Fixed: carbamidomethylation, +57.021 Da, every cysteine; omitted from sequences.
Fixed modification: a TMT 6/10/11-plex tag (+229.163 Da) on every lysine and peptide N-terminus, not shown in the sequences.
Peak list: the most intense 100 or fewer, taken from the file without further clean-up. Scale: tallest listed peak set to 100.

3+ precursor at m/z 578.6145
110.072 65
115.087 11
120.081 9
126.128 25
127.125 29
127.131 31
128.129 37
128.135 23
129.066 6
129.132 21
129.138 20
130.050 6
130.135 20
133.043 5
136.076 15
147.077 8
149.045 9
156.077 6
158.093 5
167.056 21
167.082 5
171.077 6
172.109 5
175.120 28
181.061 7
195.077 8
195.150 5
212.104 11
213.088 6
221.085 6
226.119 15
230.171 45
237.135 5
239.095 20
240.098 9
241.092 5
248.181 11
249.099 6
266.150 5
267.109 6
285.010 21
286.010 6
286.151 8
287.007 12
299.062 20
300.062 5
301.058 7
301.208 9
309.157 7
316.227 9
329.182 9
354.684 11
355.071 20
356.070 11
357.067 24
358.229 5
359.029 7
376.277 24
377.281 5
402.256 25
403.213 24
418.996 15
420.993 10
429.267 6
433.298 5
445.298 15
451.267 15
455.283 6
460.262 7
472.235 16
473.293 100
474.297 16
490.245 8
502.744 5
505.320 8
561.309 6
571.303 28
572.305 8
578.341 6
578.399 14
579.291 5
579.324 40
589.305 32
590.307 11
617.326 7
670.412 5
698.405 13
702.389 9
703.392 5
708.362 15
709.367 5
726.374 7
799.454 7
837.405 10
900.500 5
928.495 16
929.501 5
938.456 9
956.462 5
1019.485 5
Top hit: ATAPQTQ[Deamidated]HVS[Phospho]PMR (confidence 99%)
PTMs: deamidation on Q7 and phosphorylation on S10
Chemical formula: C67[13C]4H118N20[15N]O25PS
Monoisotopic mass: 1732.8171 Da
Matched intensity: 52%
Taxon: Mus musculus
Fragment annotation: y(1) = 175.120 | y(3) = 403.213 | b(1) = 301.208 | b(2) = 402.256 | b(3) = 473.293 | b(5) = 698.405 | b(6) = 799.454 | b(7) = 928.495 | y(1)-NH3 = 158.093 | y(4)-H3PO4 = 472.235 | y(5)-H3PO4 = 571.303 | y(6)-H3PO4 = 708.362 | y(6)-H3PO4^2+ = 354.684 | y(7)-H3PO4 = 837.405 | y(8)-H3PO4 = 938.456 | b(3)-H2O = 455.283 | b(10)-H3PO4^2+ = 617.326 | a(3) = 445.298 | a(5) = 670.412 | a(7) = 900.500 | Imm-H = 110.072 | cleaved tag = 230.171 | reporter ion = 126.128 | reporter ion = 127.125 | reporter ion = 127.131 | reporter ion = 128.129 | reporter ion = 128.135 | reporter ion = 129.132 | reporter ion = 129.138 | reporter ion = 130.135 | b(3) M+1 = 474.297 | y(5)-H3PO4 M+1 = 572.305 | y(6)-H3PO4 M+1 = 709.367 | b(7) M+1 = 929.501

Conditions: Organism: Mus musculus. Experimental condition: strain: C57BL/6J; material: pancreatic islets.